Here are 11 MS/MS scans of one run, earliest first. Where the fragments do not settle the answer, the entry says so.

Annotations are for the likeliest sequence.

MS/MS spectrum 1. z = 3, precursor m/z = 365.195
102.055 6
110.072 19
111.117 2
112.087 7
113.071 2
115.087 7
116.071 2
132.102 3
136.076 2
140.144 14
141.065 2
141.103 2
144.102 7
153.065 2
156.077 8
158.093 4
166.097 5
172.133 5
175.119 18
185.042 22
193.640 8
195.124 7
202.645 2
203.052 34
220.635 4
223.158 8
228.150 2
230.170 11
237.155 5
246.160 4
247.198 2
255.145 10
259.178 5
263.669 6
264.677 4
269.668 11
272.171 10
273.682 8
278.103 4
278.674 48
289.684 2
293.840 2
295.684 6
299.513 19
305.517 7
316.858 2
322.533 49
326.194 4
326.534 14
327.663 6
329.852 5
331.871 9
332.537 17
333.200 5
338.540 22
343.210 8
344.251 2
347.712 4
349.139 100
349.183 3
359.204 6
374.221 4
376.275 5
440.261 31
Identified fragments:
175.119 → y1
272.171 → y2
343.210 → y3
440.261 → y4
220.635 → y4^2
193.640 → b1^2
237.155 → b2^2
327.663 → b3^2
158.093 → y1-NH3
255.145 → y2-NH3
228.150 → b2-H2O^2
278.674 → b3-H3PO4^2
332.537 → prec-H3PO4^3
112.087 → imm R-NH3
230.170 → intact tag
ID: (tmt)-RST(ph)PAPR
Estimated confidence: 70%
Next best: (tmt)-RS(ph)TPAPR [25%]
These differ only in where the modification sits.
Protein match: E3 ubiquitin-protein ligase UBR5 (Ubr5, Q80TP3) | Neutral mass: 1092.563 Da

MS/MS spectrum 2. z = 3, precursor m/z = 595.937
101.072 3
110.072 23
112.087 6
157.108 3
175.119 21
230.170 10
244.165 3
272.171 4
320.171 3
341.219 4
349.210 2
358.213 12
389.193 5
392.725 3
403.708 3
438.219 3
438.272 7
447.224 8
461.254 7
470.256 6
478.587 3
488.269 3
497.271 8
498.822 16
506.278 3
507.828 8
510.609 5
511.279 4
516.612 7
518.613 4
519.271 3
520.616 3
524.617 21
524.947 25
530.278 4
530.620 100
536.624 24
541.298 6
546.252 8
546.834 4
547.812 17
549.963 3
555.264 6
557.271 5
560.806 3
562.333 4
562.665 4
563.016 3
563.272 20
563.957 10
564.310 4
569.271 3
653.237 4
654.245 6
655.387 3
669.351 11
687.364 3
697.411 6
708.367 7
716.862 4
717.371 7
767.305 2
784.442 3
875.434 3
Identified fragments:
175.119 → y1
157.108 → y1-H2O
697.411 → y6-H3PO4
349.210 → y6-H3PO4^2
389.193 → y6-H2O^2
784.442 → y7-H3PO4
392.725 → y7-H3PO4^2
461.254 → y8-H3PO4^2
560.806 → y10-H3PO4^2
470.256 → b3-H3PO4
541.298 → b4-H3PO4
669.351 → b5-H3PO4
403.708 → b6-H3PO4^2
447.224 → b7-H3PO4^2
563.272 → prec-H3PO4^3
101.072 → imm Q
110.072 → imm H
112.087 → imm R-NH3
230.170 → intact tag
ID: (tmt)-GNS(ph)AQHSPSS(ph)LRR
Estimated confidence: 45%
Next best: (tmt)-GNS(ph)AQHSPS(ph)SLRR [35%]; (tmt)-GNS(ph)AQHS(ph)PSSLRR [15%]
These differ only in where the modification sits.
Protein match: Endonuclease/exonuclease/phosphatase family domain-containing protein 1 (Eepd1, Q3TGW2) | Neutral mass: 1784.789 Da

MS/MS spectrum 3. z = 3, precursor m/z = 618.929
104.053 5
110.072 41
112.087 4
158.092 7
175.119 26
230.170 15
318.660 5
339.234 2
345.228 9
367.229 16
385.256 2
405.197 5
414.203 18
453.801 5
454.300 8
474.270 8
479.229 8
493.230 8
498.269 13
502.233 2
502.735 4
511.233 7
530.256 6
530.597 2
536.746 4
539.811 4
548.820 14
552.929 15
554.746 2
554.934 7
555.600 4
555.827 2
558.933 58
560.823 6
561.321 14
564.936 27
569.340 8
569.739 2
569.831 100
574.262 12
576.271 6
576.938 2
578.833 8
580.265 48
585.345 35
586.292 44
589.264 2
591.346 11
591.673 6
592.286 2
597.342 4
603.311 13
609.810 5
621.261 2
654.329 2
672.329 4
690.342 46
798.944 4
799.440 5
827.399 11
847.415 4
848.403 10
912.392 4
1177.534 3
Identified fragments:
175.119 → y1
345.228 → y3
474.270 → y4
603.311 → y5
690.342 → y6
827.399 → y7
414.203 → y7^2
367.229 → b1
498.269 → b2
158.092 → y1-NH3
672.329 → y6-H2O
405.197 → y7-H2O^2
654.329 → b4-H3PO4
339.234 → a1
104.053 → imm M
110.072 → imm H
112.087 → imm R-NH3
230.170 → intact tag
ID: (tmt)-HMS(ph)SM(ox)EHSEEGLR
Estimated confidence: 55%
Next best: (tmt)-HMSS(ph)M(ox)EHSEEGLR [45%]
These differ only in where the modification sits.
Protein match: BCAS3 microtubule associated cell migration factor (Bcas3, Q8CCN5) | Neutral mass: 1853.765 Da

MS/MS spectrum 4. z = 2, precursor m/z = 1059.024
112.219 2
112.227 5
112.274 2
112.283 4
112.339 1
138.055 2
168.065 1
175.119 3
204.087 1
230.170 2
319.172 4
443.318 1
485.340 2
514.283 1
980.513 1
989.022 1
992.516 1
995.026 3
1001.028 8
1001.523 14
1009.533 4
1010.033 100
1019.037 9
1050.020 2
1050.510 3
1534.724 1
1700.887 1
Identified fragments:
175.119 → y1
319.172 → y3
485.340 → b2
1534.724 → y18-H3PO4
1700.887 → b17-H3PO4
1010.033 → prec-H3PO4^2
1050.020 → prec-H2O^2
1050.510 → prec-NH3^2
230.170 → intact tag
ID: (tmt)-VRPASSAASVYAGAGGS(ph)GSR
Estimated confidence: 30%
Next best: (tmt)-VRPASSAAS(ph)VYAGAGGSGSR [20%]
These differ only in where the modification sits.
Neutral mass: 2116.033 Da

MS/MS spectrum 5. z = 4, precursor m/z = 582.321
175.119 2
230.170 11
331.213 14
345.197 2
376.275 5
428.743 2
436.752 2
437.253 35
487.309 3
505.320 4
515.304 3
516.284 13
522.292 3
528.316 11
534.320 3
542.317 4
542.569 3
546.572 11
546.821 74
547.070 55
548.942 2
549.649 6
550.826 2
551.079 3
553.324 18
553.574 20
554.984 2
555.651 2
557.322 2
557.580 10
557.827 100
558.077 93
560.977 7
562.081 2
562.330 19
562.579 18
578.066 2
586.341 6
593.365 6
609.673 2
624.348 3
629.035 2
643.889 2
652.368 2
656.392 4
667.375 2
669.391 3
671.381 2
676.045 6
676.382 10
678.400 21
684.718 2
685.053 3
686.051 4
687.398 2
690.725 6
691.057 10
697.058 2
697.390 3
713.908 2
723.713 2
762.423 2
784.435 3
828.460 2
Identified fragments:
376.275 → y1
505.320 → y2
331.213 → y3^2
437.253 → y5^2
345.197 → b1
515.304 → b3
586.341 → b4
828.460 → b6
593.365 → b7^2
643.889 → b8^2
428.743 → y5-NH3^2
522.292 → y7-H3PO4^2
678.400 → b9-H3PO4^2
784.435 → b11-H3PO4^2
487.309 → a3
557.827 → prec-H3PO4^4
578.066 → prec-NH3^4
230.170 → intact tag
558.077 → prec-H3PO4^4 isotope
ID: (tmt)-DGLALEK(tmt)TS(ph)PDREK(tmt)
Estimated confidence: 95%
Next best: none
Modified residues: a TMT 6/10/11-plex tag on the N-terminus, a TMT 6/10/11-plex tag on K7, phosphorylation on S9 and a TMT 6/10/11-plex tag on K14 | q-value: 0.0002 | Protein match: Arginine/serine-rich coiled-coil protein 2 (Rsrc2, S4R2L4) | Neutral mass: 2325.255 Da | Order taken from the database: G2-L3, L5-E6, P10-D11

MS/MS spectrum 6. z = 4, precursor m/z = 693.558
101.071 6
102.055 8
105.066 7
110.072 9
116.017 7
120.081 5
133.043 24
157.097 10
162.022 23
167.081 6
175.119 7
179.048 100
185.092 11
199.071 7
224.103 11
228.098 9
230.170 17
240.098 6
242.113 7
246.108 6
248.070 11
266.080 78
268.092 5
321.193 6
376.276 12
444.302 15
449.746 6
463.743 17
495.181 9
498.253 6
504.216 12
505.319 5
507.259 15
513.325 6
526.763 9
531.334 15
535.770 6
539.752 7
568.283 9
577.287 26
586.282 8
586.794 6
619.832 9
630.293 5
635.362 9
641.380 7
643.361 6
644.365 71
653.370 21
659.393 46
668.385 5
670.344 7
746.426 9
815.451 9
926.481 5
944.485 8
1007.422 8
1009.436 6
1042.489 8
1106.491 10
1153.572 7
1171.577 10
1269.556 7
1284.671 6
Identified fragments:
179.048 → y1
266.080 → y2
444.302 → b2
531.334 → b3
659.393 → b4
746.426 → b5
248.070 → y2-H2O
513.325 → b3-H2O
641.380 → b4-H2O
815.451 → b6-H3PO4
944.485 → b7-H3PO4
1269.556 → b10-H2O
224.103 → internal PSG-H2O
228.098 → internal SGT-H2O
242.113 → internal PSG
246.108 → internal SGT
101.071 → imm Q
102.055 → imm E
110.072 → imm H
133.043 → imm C(cam)
230.170 → intact tag
ID: (tmt)-TLSQSS(ph)ESGTLPSGPPGHTM(ox)EVSC(cam)
Estimated confidence: 65%
Next best: (tmt)-TLSQSSES(ph)GTLPSGPPGHTM(ox)EVSC(cam) [15%]
These differ only in where the modification sits.
Neutral mass: 2770.203 Da

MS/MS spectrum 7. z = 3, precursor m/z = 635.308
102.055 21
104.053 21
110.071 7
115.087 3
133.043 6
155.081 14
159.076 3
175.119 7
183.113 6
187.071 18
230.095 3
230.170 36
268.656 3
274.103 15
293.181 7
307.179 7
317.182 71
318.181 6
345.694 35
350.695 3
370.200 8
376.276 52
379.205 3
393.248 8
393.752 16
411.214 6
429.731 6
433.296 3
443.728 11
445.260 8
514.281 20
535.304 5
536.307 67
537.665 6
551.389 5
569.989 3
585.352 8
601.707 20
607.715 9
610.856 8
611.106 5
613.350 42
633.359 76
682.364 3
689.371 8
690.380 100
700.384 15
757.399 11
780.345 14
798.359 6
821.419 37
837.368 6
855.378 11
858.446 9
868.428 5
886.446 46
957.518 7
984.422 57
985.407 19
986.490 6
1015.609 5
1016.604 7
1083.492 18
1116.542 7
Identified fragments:
376.276 → y1
536.307 → y2
268.656 → y2^2
633.359 → y3
317.182 → y3^2
690.380 → y4
345.694 → y4^2
821.419 → y5
411.214 → y5^2
445.260 → b2
798.359 → b5
855.378 → b6
984.422 → b7
1083.492 → b8
514.281 → b3-H3PO4
613.350 → b4-H3PO4
700.384 → b5-H3PO4
780.345 → b5-H2O
757.399 → b6-H3PO4
837.368 → b6-H2O
886.446 → b7-H3PO4
155.081 → internal GP
159.076 → internal GE-CO
187.071 → internal GE
274.103 → internal SGE
102.055 → imm E
104.053 → imm M
133.043 → imm C(cam)
230.170 → intact tag
ID: (tmt)-SQS(ph)VSGEVMGPC(cam)K(tmt)
Estimated confidence: 98%
Next best: none
Modified residues: a TMT 6/10/11-plex tag on the N-terminus, phosphorylation on S3, carbamidomethylation on C12 and a TMT 6/10/11-plex tag on K13 | Protein match: Protein Shroom1 (Shroom1, Q5SX79) | Neutral mass: 1902.902 Da | Order taken from the database: S1-Q2, S3-S5

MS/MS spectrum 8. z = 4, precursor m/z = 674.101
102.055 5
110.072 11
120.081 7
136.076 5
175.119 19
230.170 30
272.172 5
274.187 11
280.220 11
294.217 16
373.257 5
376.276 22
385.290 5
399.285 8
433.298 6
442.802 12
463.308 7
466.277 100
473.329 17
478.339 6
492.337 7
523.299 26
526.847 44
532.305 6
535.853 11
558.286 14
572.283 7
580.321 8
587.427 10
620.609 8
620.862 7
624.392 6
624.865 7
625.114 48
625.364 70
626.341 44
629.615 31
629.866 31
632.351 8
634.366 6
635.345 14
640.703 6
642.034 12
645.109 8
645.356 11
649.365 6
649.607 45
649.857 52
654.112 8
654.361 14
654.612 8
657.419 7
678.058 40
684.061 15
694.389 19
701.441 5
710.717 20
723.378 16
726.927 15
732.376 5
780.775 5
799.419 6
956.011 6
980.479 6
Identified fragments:
175.119 → y1
272.172 → y2
466.277 → y4
572.283 → y10^2
587.427 → b1
294.217 → b1^2
399.285 → b3^2
442.802 → b4^2
492.337 → b5^2
632.351 → y6-H3PO4
523.299 → y10-H3PO4^2
723.378 → y14-H3PO4^2
526.847 → b6-H3PO4^2
726.927 → b10-H3PO4^2
649.607 → prec-H3PO4^4
230.170 → intact tag
649.857 → prec-H3PO4^4 isotope
ID: (tmt)-K(tmt)PLSVS(ph)PSTDGLRSPS(ph)PPPR
Estimated confidence: 80%
Next best: (tmt)-K(tmt)PLSVS(ph)PSTDGLRS(ph)PSPPPR [15%]
These differ only in where the modification sits.
Neutral mass: 2692.375 Da

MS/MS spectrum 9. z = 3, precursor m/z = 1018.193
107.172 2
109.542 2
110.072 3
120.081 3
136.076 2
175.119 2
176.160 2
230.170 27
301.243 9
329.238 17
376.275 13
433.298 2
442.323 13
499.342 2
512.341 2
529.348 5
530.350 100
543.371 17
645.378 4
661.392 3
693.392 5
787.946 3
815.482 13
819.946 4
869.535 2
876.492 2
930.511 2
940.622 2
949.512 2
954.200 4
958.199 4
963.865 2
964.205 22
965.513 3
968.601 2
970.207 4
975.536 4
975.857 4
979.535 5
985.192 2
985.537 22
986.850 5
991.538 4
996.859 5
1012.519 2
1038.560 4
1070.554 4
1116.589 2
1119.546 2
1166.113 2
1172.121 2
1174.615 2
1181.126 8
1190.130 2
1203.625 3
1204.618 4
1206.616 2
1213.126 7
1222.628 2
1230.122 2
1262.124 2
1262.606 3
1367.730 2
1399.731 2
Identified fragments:
376.275 → y1
433.298 → y2
530.350 → y3
645.378 → y4
815.482 → y6
930.511 → y7
1116.589 → y8
1203.625 → y9
329.238 → b1
442.323 → b2
543.371 → b3
869.535 → b6
968.601 → b7
693.392 → b10^2
1119.546 → b17^2
512.341 → y3-H2O
1206.616 → y20-H3PO4^2
819.946 → b13-H3PO4^2
876.492 → b14-H3PO4^2
1070.554 → b17-H3PO4^2
1213.126 → b20-H3PO4^2
301.243 → a1
985.537 → prec-H3PO4^3
996.859 → prec-CH4SO^3
1012.519 → prec-NH3^3
230.170 → intact tag
1204.618 → y9 isotope
ID: (tmt)-VLTPTQVM(ox)NRPSS(ph)ISWDGLDPGK(tmt)
Estimated confidence: 60%
Next best: (tmt)-VLTPTQVM(ox)NRPS(ph)SISWDGLDPGK(tmt) [40%]
These differ only in where the modification sits.
Protein match: Phosphatidylethanolamine-binding protein 1 (Pebp1, P70296) | Neutral mass: 3051.557 Da

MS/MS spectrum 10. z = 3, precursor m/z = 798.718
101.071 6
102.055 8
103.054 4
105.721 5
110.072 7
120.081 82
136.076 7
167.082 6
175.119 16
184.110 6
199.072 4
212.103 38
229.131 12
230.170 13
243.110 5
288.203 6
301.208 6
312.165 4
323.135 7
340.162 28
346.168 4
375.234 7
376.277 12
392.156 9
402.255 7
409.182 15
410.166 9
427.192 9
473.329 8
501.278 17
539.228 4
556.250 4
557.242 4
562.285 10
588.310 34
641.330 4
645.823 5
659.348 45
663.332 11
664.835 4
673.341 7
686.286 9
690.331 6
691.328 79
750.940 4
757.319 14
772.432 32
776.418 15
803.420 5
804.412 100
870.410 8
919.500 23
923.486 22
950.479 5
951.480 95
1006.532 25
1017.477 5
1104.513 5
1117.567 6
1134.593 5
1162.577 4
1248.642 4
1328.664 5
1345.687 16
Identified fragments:
175.119 → y1
288.203 → y2
375.234 → y3
686.286 → y6
757.319 → y7
870.410 → y8
1017.477 → y9
1104.513 → y10
301.208 → b1
402.255 → b2
562.285 → b3
691.328 → b4
804.412 → b5
951.480 → b6
1162.577 → b8
501.278 → y5-H3PO4
588.310 → y6-H3PO4
659.348 → y7-H3PO4
772.432 → y8-H3PO4
427.192 → y8-NH3^2
919.500 → y9-H3PO4
1006.532 → y10-H3PO4
1134.593 → y11-H3PO4
1248.642 → y12-H3PO4
1345.687 → y13-H3PO4
673.341 → y13-H3PO4^2
803.420 → y15-H3PO4^2
663.332 → a4
776.418 → a5
923.486 → a6
184.110 → internal PN-CO
212.103 → internal PN
243.110 → internal NQ
340.162 → internal PNQ
101.071 → imm Q
102.055 → imm E
120.081 → imm F
230.170 → intact tag
ID: (tmt)-ATC(cam)ELFPNQSFLASGS(ph)SIR
Estimated confidence: 85%
Next best: (tmt)-ATC(cam)ELFPNQSFLASGSS(ph)IR [10%]
These differ only in where the modification sits.
Modified residues: a TMT 6/10/11-plex tag on the N-terminus, carbamidomethylation on C3 and phosphorylation on S16 | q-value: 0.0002 | Protein match: Septin-10 (Septin10, Q8C650) | Neutral mass: 2393.132 Da | Order taken from the database: P7-N8, S14-S16

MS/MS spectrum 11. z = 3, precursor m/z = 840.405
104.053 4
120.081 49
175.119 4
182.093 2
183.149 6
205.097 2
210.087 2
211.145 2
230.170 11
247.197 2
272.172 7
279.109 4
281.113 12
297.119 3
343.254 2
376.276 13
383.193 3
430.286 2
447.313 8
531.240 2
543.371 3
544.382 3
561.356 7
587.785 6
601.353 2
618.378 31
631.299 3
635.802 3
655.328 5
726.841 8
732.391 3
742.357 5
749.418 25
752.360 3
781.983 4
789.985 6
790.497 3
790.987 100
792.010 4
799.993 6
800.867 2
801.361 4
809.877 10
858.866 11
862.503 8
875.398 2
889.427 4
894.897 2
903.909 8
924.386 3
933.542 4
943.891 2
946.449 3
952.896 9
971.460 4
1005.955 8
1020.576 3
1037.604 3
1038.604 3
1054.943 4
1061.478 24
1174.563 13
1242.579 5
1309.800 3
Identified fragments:
376.276 → y1
447.313 → y2
561.356 → y3
618.378 → y4
749.418 → y5
862.503 → y6
933.542 → y7
1020.576 → y8
655.328 → b3
742.357 → b4
889.427 → b5
946.449 → b6
1061.478 → b7
1174.563 → b8
430.286 → y2-NH3
601.353 → y4-NH3
732.391 → y5-NH3
205.097 → internal FG
104.053 → imm M
120.081 → imm F
230.170 → intact tag
ID: (tmt)-YFDSFGDLSS(ph)ASAIMGNAK(tmt)
Estimated confidence: 80%
Next best: (tmt)-YFDSFGDLSSAS(ph)AIMGNAK(tmt) [10%]; (tmt)-YFDSFGDLS(ph)SASAIMGNAK(tmt) [10%]
These differ only in where the modification sits.
Neutral mass: 2518.193 Da

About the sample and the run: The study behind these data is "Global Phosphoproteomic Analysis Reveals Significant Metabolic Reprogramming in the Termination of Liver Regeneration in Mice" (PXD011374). Species of origin: Mus musculus. Experimental condition: material: liver; extract: phosphopeptides (IMAC enrichment). The digesting enzyme was trypsin. The instrument in this experiment was Q Exactive Plus; ions were fragmented by HCD.